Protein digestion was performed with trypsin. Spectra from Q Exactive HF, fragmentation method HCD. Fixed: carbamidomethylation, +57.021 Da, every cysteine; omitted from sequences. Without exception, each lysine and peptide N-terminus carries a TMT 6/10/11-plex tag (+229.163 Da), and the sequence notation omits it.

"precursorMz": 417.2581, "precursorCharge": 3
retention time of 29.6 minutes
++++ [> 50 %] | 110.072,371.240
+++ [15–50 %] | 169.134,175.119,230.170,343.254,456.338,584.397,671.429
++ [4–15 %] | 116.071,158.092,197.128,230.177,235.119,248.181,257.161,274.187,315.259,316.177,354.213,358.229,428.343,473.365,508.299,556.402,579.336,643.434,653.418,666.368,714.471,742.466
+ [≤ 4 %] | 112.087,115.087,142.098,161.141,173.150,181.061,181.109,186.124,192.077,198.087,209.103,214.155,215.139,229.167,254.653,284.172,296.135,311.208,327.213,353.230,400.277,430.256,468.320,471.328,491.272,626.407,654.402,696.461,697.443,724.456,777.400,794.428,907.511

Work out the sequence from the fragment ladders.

The precursor sits at m/z 417.2581 with charge 3+, so the neutral mass is 1248.752 Da.

Beginning at water plus a proton (19.018), read the y ions from the C-terminus:
y1 175.119: +156.101 = R
y2 274.187: +99.068 = V
y3 371.240: +97.053 = P
y4 508.299: +137.059 = H
y5 579.336: +71.037 = A
y6 666.368: +87.032 = S
y7 794.428: +128.060 = Q
y8 907.511: +113.083 = L/I
Last y ion to MH+: 342.25 = L/I with the terminal +229.16

b ladder as read from the N-terminus, with a proton (1.007) as the base:
b1 343.254: +342.247 = L/I with the terminal +229.16
b2 456.338: +113.084 = L/I
b3 584.397: +128.059 = Q
b4 671.429: +87.032 = S
b5 742.466: +71.037 = A

Peptide matched to the spectrum: LLQSAHPVR, computed mass 1248.751 Da. The ladders do not distinguish L from I.

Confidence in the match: very strong
Identified fragments: 110.072 immonium H, 112.087 immonium R-17, 158.092 y1-17, 169.134 internal-PV-28, 175.119 y1, 181.109 internal-AH-28, 186.124 y3^2+, 197.128 internal-PV, 209.103 internal-AH, 230.170 intact tag, 235.119 internal-HP, 254.653 y4^2+, 257.161 y2-17, 274.187 y2, 296.135 internal-SAH, 315.259 a1, 343.254 b1, 353.230 y3-18, 354.213 y3-17, 371.240 y3, 428.343 a2, 456.338 b2, 491.272 y4-17, 508.299 y4, 556.402 a3, 579.336 y5, 584.397 b3, 643.434 a4, 653.418 b4-18, 654.402 b4-17, 666.368 y6, 671.429 b4, 714.471 a5, 724.456 b5-18, 742.466 b5, 777.400 y7-17, 794.428 y7, 907.511 y8